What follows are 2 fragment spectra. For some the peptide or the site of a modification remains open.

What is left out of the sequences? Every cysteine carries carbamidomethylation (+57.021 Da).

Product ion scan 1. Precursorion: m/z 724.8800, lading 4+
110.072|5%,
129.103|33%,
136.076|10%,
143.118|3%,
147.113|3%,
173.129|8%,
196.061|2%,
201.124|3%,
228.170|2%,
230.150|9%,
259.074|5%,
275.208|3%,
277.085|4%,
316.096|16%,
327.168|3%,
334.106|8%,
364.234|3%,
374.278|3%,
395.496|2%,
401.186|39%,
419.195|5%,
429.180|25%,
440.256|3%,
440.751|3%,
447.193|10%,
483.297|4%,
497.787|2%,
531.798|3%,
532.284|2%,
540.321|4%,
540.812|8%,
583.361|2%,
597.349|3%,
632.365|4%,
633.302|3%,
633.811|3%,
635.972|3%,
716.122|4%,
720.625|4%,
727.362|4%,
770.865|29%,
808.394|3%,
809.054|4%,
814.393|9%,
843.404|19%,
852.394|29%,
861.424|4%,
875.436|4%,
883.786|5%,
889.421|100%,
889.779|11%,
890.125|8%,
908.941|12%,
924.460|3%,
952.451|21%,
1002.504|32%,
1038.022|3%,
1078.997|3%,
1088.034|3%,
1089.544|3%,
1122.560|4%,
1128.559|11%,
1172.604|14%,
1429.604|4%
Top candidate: TKLLHQTGLSLYSTSHGFYEEEVKK at M+1
Confidence in the match: probable
PTMs: none
Formula: C131H203N33O41
Protein: Ethylmalonyl-CoA decarboxylase (ECHDC1, Q9NTX5)
Order taken from the database: T1-K2, L3-Q6, T7-G8, T14-S15, G17-F18, Y19-E20
Fragment ions: y1 at 147.11; y2 at 275.21; y3 at 374.28; y5 at 632.37; y7 at 924.46; y9 at 1128.56; y10 2+ at 633.30; y12 2+ at 727.36; y13 2+ at 770.87; y14 2+ at 852.39; y15 2+ at 908.94; y16 2+ at 952.45; y19 2+ at 1088.03; b2 at 230.15; b8 2+ at 440.26; b10 2+ at 540.32; y1-H2O at 129.10; y14-H2O 2+ at 843.40; b10-NH3 2+ at 531.80; internal-LLH at 364.23; Imm-H at 110.07; Imm-Y at 136.08

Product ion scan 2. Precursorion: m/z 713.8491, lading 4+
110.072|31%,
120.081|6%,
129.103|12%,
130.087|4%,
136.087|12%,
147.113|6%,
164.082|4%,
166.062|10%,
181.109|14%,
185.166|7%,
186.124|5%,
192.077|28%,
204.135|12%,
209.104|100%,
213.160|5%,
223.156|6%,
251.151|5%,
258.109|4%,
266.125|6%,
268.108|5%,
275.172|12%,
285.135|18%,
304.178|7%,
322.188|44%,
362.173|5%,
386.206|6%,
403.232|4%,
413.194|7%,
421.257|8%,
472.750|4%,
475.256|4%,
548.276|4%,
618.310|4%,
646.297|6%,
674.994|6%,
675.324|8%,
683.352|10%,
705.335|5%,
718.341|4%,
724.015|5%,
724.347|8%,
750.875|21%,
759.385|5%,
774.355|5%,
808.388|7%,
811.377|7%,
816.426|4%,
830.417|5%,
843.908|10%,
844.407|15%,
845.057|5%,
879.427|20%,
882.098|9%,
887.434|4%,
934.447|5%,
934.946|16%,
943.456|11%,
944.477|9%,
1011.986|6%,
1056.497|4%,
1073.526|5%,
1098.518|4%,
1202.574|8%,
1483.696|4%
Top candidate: AHIVFDFHQAADGIQEQ[Deamidated]QRQEQAGK
Confidence in the match: favoured
Competing matches: AHIVFDFHQAADGIQEQQ[Deamidated]RQEQAGK, outside chance
Localization is not certain.
Protein: Adenylosuccinate synthetase isozyme 2 (ADSS2, P30520)
Fragment ions under the best match: y1 at 147.11; y2 at 204.14; y3 at 275.17; y4 at 403.23; y7 at 816.43; y8 2+ at 472.75; y9 at 1073.53; y10 at 1202.57; y13 2+ at 750.88; y14 2+ at 808.39; y15 2+ at 843.91; y16 2+ at 879.43; y17 2+ at 943.46; y18 2+ at 1011.99; y18 3+ at 674.99; y19 3+ at 724.02; y21 3+ at 811.38; y22 3+ at 844.41; y23 3+ at 882.10; b2 at 209.10; b3 at 322.19; b4 at 421.26; b6 at 683.35; b7 at 830.42; b9 2+ at 548.28; b13 2+ at 705.34; y1-H2O at 129.10; y1-NH3 at 130.09; y2-H2O at 186.12; y4-NH3 at 386.21; y17-H2O 2+ at 934.45; y17-NH3 2+ at 934.95; b3-H2O at 304.18; a2 at 181.11; internal-IV-CO at 185.17; internal-IV at 213.16; internal-HI-CO at 223.16; internal-HI at 251.15; internal-QE at 258.11; internal-HQ at 266.13; internal-FH at 285.14; internal-VFD at 362.17; internal-FHQ at 413.19; internal-IVFD at 475.26; Imm-H at 110.07; Imm-F at 120.08; y18 3+ iso1 at 675.32; y19 3+ iso1 at 724.35

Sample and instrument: The specimen is from Homo sapiens. The protease used was trypsin. Peptides were fragmented with HCD.